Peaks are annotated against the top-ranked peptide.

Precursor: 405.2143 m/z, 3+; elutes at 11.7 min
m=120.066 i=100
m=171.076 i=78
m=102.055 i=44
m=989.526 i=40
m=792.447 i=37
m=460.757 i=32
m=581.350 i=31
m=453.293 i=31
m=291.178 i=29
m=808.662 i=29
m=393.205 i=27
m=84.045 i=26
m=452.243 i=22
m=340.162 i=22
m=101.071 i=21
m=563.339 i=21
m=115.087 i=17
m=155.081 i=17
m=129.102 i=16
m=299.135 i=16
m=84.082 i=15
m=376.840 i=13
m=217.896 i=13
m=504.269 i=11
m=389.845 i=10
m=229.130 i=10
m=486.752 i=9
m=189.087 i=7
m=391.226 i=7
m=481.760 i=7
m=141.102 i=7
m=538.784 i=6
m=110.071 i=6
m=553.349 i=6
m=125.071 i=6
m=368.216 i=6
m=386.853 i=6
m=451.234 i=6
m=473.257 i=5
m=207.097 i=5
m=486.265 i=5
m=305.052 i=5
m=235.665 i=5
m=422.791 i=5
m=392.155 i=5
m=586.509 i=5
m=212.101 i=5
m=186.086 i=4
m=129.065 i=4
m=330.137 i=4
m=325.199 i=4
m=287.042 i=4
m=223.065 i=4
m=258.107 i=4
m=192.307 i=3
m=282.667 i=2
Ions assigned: 120.066 -> y1 +T; 207.097 -> y2 +S; 325.199 -> b3 +APR; 453.293 -> b4 +K; 581.350 -> b5 +Q; 291.178 -> b5²⁺; 368.216 -> b7²⁺ +PG; 792.447 -> b8 +G; 460.757 -> b9²⁺ +Q; 504.269 -> b10²⁺ +S; 102.055 -> y1-H2O; 189.087 -> y2-H2O; 563.339 -> b5-H2O; 282.667 -> b5-NH3²⁺; 452.243 -> b9-NH3²⁺; 989.526 -> b10-H2O; 538.784 -> b11-H2O²⁺; 141.102 -> a2; 155.081 -> internal PG; 186.086 -> internal GQ; 212.101 -> internal PGG; 340.162 -> internal QPGG; 84.045 -> Q-NH3 immonium; 84.082 -> K-NH3 immonium; 101.071 -> Q immonium
Putative IDs:
1. APRKQPGGQSST: 0.99
Modified residues: none
Monoisotopic mass: 1212.6211 Da
Backbone bonds with an ion: 8 of 11
Protein's organism: Homo sapiens
Neutral mass: 1212.621 Da

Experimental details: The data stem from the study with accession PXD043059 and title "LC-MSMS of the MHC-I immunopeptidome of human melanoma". The sample comes from Homo sapiens. Recorded for this sample: extract: MHC class I immunoprecipitated peptides. Digestion: none; peptides measured without protease treatment. Which instrument? orbitrap.